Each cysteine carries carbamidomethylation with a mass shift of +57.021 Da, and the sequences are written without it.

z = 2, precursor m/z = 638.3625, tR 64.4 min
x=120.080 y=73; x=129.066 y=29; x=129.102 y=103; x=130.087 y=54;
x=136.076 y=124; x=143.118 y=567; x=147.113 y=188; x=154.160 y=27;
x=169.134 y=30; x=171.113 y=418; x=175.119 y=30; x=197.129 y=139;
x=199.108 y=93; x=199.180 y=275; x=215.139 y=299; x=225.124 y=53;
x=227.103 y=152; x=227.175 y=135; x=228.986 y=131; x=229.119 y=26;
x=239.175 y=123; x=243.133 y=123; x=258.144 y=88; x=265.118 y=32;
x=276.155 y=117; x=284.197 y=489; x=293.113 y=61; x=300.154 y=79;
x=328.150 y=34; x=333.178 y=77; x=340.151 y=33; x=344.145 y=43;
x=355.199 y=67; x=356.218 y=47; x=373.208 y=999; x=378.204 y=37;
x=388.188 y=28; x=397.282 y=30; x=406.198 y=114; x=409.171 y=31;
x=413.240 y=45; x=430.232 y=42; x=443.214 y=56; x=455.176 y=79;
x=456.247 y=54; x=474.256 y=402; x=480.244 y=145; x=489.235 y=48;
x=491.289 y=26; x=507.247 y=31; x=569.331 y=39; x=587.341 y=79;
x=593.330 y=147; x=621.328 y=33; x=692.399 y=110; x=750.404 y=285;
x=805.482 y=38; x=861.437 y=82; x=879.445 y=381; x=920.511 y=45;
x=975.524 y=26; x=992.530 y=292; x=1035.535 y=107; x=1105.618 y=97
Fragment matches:
| m/z | ion |
|---|---|
| 129.102 | y1-H2O+ |
| 130.087 | y1-NH3+ |
| 136.076 | imm(Y) |
| 143.118 | a2+ |
| 147.113 | y1+ |
| 171.113 | b2+ |
| 197.129 | LT-H2O internal |
| 199.108 | TP internal |
| 199.180 | LL-CO internal |
| 215.139 | LT internal |
| 225.124 | LE-H2O internal |
| 227.103 | PE internal |
| 227.175 | LL internal |
| 243.133 | LE internal |
| 258.144 | y2-H2O+ |
| 265.118 | EY-CO internal |
| 276.155 | y2+ |
| 284.197 | b3+ |
| 293.113 | EY internal |
| 328.150 | TPE internal |
| 355.199 | y3-H2O+ |
| 356.218 | LLE internal |
| 373.208 | y3+ |
| 378.204 | YLT internal |
| 388.188 | LEY-H2O internal |
| 397.282 | b4+ |
| 406.198 | LEY internal |
| 456.247 | y4-H2O+ |
| 474.256 | y4+ |
| 507.247 | EYLT internal |
| 569.331 | y5-H2O+ |
| 587.341 | y5+ |
| 750.404 | y6+ |
| 861.437 | y7-H2O+ |
| 879.445 | y7+ |
| 992.530 | y8+ |
| 1105.618 | y9+ |
Proposed sequence: GLLLEYLTPEK (prob. 99%)
Theoretical neutral mass: 1274.7122 Da
Precursor error: -1.4 ppm
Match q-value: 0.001
Neutral mass: 1274.710 Da
Specificity: one end was not made by the enzyme
Order not shown by the fragments: G1-L2

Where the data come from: Conditions of this sample: organism: Metallosphaera javensis; material: whole cells; treatment: none (host monoculture). The proteins had been digested by trypsin. How were the spectra acquired? On Orbitrap Exploris 480, using HCD.